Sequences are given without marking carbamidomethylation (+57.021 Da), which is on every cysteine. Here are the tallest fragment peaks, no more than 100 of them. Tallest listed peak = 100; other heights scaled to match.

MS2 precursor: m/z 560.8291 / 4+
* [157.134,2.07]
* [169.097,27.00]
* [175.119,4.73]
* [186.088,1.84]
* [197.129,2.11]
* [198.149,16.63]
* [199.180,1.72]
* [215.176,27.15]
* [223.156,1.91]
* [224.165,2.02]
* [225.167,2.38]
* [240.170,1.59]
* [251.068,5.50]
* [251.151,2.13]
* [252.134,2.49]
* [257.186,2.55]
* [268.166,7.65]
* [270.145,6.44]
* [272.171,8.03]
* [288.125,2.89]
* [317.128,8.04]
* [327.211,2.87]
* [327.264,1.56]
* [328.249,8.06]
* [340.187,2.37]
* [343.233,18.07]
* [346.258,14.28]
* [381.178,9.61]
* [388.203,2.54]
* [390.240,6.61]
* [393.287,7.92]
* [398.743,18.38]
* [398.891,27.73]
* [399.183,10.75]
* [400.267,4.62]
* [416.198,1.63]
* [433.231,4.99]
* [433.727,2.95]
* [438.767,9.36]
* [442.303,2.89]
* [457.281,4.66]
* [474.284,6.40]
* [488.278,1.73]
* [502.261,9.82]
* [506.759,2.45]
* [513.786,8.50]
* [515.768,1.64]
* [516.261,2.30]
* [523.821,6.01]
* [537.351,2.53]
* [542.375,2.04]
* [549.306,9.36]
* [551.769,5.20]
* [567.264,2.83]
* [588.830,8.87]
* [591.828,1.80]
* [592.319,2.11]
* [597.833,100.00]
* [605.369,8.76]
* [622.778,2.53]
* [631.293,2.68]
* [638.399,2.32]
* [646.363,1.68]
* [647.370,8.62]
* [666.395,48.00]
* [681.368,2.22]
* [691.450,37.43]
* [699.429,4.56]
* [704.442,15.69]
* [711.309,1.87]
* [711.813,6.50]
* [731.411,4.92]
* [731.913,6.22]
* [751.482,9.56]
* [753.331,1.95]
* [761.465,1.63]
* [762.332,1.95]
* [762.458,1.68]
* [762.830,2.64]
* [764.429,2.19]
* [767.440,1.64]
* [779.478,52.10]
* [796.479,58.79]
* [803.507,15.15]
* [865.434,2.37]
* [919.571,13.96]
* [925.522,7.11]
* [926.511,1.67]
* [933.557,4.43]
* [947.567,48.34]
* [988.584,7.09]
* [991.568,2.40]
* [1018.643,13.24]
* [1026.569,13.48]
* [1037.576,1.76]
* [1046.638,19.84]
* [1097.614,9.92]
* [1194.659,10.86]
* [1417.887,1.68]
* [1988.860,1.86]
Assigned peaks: y(1) 175.119; y(2) 272.171; y(3) 400.267; y(6) 699.429; y(7) 796.479; y(7)^2 398.743; y(8) 925.522; y(9) 1026.569; y(9)^2 513.786; y(10) 1097.614; y(10)^2 549.306; y(11) 1194.659; y(11)^2 597.833; y(11)^3 398.891; y(12)^2 647.370; y(14)^2 731.411; b(3) 327.211; b(5) 537.351; b(6) 666.395; b(7) 779.478; b(7)^2 390.240; b(8)^2 438.767; b(9) 947.567; b(9)^2 474.284; b(10) 1046.638; b(10)^2 523.821; y(11)-18^2 588.830; b(7)-18 761.465; b(7)-17 762.458; a(6) 638.399; a(7) 751.482; a(9) 919.571; a(10) 1018.643; internal-PA 169.097; internal-VP 197.129; internal-PAT-18 252.134; internal-PAV 268.166; internal-PAT 270.145; internal-PLE 340.187; y(14)^2 M+1 731.913
Proposed peptide: GLRPLELPAVPATEPGNKKPR (prob. 0.99)
Modified residues: none
Calculated mass: 2239.2801 Da
Precursor error: +3.2 ppm
From protein: Spindlin interactor and repressor of chromatin-binding protein (SPINDOC, Q9BUA3)
Residues the ladder does not order: G1-R3, P4-L5, G16-K18

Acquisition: The sample under study is from Homo sapiens. The sample: strain: U2OS; treatment: hydroxyurea; time: 24 h; extract: His10-SUMO-2 conjugate purification (denaturing). Proteins were digested with trypsin. Fragmentation technique: HCD.